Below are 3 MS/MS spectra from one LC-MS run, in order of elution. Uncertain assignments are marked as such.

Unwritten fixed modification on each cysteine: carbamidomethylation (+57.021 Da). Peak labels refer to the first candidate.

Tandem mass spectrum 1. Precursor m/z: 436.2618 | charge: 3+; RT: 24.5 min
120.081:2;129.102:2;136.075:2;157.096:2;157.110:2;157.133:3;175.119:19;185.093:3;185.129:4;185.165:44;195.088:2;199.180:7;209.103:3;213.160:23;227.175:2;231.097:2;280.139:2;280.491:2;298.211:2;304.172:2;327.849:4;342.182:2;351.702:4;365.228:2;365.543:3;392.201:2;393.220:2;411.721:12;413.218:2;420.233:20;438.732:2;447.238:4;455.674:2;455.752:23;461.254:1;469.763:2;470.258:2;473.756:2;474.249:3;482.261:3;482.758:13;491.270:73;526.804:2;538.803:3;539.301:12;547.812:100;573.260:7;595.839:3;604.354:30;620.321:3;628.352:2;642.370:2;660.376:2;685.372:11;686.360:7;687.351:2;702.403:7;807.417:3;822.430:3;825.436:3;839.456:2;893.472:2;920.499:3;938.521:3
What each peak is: none made
Shortlist: none found
Neutral mass: 1305.764 Da

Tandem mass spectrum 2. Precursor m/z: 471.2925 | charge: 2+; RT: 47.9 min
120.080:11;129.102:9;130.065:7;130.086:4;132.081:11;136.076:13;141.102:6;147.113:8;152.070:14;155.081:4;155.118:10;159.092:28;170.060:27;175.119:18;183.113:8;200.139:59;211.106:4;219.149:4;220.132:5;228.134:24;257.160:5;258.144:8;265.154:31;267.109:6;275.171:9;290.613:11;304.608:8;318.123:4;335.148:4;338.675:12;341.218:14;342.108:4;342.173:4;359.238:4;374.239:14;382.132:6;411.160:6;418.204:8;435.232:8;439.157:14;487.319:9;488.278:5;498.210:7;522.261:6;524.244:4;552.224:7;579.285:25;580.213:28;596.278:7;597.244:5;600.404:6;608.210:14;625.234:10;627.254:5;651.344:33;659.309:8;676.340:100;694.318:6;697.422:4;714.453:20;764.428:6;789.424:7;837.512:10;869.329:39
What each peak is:
- y1 +K, 147.113
- y2 +Q, 275.171
- y3 +V, 374.239
- y4 +I, 487.319
- y5 +L, 600.404
- y6 +N, 714.453
- b2 +NI, 228.134
- b3 +N, 342.173
- y1-18, 129.102
- y1-17, 130.086
- y2-18, 257.160
- y2-17, 258.144
- y6-17, 697.422
- b2-17, 211.106
- a2, 200.139
- INL internal, 341.218
Shortlist:
1) NINLIVQK | probable
Error: -0.1 ppm | Matched intensity: 24% | Bond coverage: 6 of 7 | Neutral mass: 940.570 Da | Stretches of unproven order: N1-I2
Probably co-isolated: WGDEHIPGSPYR, 3+, precursor 471.89. Ions: y1 175.119, y3 435.232, y5 579.285, b5 625.234, y6 676.340, y7 789.424

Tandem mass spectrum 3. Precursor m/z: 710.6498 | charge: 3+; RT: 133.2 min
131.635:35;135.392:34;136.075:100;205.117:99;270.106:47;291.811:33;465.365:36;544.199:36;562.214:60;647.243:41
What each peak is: none made
Shortlist: unidentified
Neutral mass: 2128.928 Da

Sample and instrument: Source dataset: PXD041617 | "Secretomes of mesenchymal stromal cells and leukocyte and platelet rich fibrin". The sample was sourced from Homo sapiens. Sample details: material: L-PRF conditioned medium; extract: conditioned medium, 3 kDa ultrafiltration. The proteins were cleaved with trypsin. Spectra from LTQ Orbitrap Elite, fragmentation method HCD.